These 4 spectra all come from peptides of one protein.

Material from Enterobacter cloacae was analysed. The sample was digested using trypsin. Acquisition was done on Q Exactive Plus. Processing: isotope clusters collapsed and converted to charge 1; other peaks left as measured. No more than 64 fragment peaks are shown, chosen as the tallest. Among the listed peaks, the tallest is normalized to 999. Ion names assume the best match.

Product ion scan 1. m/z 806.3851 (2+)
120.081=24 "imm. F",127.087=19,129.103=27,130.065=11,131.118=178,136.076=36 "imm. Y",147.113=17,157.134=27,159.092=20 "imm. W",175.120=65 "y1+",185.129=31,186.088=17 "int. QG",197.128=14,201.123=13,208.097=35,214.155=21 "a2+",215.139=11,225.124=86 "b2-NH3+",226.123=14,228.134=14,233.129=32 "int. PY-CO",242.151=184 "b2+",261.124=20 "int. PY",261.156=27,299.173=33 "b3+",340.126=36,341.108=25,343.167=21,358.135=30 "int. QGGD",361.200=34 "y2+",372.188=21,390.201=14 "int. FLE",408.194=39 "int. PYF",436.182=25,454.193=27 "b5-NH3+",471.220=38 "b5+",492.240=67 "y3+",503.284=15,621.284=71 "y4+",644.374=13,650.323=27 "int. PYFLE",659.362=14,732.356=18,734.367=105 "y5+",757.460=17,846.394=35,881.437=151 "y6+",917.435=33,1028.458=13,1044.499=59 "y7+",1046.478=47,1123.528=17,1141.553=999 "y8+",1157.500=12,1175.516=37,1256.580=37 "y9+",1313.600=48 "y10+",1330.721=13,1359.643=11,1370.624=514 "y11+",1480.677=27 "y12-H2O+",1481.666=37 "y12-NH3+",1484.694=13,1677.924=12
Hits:
1. LQGGDPYFLEMWR (prob. 0.99)

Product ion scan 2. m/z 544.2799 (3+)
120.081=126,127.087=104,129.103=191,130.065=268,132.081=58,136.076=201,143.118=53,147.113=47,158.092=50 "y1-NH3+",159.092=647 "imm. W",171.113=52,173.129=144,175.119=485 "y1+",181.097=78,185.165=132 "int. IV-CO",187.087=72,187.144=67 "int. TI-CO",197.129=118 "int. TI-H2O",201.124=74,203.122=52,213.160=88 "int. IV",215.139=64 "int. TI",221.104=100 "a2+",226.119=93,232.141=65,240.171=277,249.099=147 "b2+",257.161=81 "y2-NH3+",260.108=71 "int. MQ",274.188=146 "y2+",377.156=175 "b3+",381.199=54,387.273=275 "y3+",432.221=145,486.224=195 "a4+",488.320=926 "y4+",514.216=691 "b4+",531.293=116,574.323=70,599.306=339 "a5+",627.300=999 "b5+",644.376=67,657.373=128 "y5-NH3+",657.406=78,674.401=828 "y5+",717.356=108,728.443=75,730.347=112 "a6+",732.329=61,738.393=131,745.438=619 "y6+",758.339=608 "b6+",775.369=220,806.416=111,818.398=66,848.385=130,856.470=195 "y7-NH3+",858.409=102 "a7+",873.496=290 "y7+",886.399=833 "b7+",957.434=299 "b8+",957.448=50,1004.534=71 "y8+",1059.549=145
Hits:
1. (pyro)-QHQHLMQAWTIVR (prob. 0.99)

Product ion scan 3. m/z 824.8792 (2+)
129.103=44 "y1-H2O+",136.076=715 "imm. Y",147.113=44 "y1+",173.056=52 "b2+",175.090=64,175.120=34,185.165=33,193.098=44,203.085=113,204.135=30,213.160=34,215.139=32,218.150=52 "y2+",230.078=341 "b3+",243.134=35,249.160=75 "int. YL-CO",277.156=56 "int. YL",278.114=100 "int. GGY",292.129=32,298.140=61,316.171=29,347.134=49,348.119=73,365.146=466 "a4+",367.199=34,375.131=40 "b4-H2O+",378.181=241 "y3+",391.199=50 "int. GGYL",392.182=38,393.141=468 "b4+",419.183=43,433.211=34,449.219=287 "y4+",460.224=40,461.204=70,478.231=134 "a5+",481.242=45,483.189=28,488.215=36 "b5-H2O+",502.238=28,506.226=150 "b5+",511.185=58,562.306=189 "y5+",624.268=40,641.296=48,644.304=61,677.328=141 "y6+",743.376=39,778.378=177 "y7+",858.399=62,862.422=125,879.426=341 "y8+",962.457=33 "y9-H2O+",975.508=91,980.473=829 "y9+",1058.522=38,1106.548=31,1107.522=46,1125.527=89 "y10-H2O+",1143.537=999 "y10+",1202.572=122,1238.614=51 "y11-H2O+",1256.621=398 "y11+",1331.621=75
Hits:
1. DGGYLYTTTDIAC(cam)AK (prob. 0.99)

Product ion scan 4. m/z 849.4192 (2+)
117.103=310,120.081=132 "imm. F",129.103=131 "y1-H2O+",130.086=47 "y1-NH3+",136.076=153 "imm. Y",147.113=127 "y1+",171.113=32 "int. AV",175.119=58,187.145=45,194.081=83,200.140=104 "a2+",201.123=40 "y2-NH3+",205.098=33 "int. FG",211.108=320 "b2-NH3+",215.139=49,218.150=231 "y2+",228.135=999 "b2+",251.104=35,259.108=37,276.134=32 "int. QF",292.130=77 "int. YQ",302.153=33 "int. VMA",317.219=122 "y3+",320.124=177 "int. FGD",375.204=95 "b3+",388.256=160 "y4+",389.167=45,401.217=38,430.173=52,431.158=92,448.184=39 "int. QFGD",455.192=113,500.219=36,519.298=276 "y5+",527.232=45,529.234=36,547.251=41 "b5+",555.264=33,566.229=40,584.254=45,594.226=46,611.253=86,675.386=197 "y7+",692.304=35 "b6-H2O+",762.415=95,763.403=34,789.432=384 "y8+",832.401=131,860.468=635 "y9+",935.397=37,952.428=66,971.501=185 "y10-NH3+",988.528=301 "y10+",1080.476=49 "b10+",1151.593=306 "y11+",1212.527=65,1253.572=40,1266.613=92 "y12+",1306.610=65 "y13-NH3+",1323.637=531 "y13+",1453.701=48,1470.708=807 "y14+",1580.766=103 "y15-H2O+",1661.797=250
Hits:
1. VQFGDYQANGVMAVAK (prob. 0.99)

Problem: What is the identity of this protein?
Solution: Arginine--tRNA ligase (argS, A0ABD0BUD5).

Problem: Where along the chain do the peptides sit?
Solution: VQFGDYQANGVMAVAK (34-49), LQGGDPYFLEMWR (217-229), DGGYLYTTTDIACAK (308-322), QHQHLMQAWTIVR (341-353).

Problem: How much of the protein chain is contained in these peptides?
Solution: Of 577 residues, they cover 57 (10%).